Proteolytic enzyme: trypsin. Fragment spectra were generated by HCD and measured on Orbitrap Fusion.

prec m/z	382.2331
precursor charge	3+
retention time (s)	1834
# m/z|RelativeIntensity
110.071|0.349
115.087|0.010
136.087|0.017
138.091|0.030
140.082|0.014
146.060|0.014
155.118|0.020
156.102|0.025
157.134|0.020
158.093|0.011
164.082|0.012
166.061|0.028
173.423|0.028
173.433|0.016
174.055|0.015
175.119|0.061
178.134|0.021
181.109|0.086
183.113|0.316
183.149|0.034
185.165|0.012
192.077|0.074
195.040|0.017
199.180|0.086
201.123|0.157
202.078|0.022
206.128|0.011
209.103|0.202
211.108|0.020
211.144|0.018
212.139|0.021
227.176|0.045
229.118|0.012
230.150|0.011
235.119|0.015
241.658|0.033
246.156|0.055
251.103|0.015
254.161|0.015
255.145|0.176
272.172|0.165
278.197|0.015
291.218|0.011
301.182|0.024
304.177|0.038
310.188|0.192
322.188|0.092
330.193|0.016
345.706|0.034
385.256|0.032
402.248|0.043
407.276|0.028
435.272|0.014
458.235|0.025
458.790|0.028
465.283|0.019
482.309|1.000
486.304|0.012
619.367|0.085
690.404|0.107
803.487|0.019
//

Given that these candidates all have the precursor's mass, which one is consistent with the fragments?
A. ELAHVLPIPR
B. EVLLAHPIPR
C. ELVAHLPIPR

Answer: B
Matched b and y ions per candidate: 5 for A, 13 for B and 7 for C.

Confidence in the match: 0.99
Peaks accounted for:
482.309  y4
110.071  immonium H
209.103  internal-AH
310.188  y5++
255.145  y2-NH3
272.172  y2
201.123  a2
690.404  y6
322.188  internal-LAH
181.109  internal-AH-CO
199.180  internal-LL-CO
619.367  y5
175.119  y1
227.176  internal-LL
402.248  y7++
183.149  internal-PI-CO
345.706  y6++
241.658  y4++
385.256  y3
458.790  y8++
211.108  b2-H2O
803.487  y7
465.283  y4-NH3
211.144  internal-PI
235.119  internal-HP
254.161  y2-H2O
435.272  internal-LLAH
229.118  b2
158.093  y1-NH3